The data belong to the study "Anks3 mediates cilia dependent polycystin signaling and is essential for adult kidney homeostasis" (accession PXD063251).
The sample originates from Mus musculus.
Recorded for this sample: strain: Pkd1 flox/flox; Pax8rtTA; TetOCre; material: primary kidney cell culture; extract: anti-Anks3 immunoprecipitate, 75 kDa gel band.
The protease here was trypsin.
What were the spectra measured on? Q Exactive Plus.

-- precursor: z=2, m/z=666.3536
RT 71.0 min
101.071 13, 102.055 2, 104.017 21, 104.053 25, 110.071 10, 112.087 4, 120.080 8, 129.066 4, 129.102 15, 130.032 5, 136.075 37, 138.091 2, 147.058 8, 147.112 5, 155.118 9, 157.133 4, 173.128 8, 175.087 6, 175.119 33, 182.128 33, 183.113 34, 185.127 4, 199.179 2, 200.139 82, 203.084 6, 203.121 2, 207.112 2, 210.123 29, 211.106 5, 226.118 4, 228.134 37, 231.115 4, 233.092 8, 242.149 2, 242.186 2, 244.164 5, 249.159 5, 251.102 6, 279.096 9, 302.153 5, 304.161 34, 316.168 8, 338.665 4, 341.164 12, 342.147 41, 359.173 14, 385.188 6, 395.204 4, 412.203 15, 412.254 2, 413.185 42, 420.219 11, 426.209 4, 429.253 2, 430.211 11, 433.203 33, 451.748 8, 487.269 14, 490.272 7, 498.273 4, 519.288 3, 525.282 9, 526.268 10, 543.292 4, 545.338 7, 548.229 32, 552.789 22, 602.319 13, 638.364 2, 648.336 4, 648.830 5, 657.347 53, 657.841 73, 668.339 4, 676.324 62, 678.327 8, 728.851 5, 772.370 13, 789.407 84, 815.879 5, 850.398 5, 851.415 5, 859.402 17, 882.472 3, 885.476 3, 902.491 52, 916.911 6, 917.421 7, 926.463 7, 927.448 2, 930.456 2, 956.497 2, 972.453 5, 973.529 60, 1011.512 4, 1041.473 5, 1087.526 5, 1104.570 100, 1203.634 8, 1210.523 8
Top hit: QVMALLKDEER, probability 0.99
PTMs: none | Elemental formula: C56H98N16O19S | Monoisotopic mass: 1330.6915 Da | Error: +0.9 ppm | Share of listed intensity explained: 73% | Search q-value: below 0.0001 | Protein: Epsin-3 (Epn3, Q91W69) | Position in protein: 129-139 | Protein's organism: Mus musculus | Observed mass: 1330.693 Da
Assigned peaks:
y1 175.119
y2 304.161
y3 433.203
y4 548.229
y5 676.324
y5^2 338.665
y6 789.407
y6^2 395.204
y7 902.491
y7^2 451.748
y8 973.529
y8^2 487.269
y9 1104.570
y9^2 552.789
y10 1203.634
y10^2 602.319
b2 228.134
b3 359.173
b4 430.211
b5 543.292
y8-NH3 956.497
b2-H2O 210.123
b2-NH3 211.106
b3-H2O 341.164
b3-NH3 342.147
b4-H2O 412.203
b4-NH3 413.185
b5-H2O 525.282
b5-NH3 526.268
b6-H2O 638.364
b8-NH3 882.472
b9-NH3 1011.512
a1 101.071
a2 200.139
precursor-H2O^2 657.347
precursor-NH3^2 657.841
AL-CO internal 157.133
AL internal 185.127
MA internal 203.084
VM-CO internal 203.121
VM internal 231.115
LK internal 242.186
VMA internal 302.153
MAL internal 316.168
MALL internal 429.253
imm(E) 102.055
imm(M) 104.053
imm(R-NH3) 112.087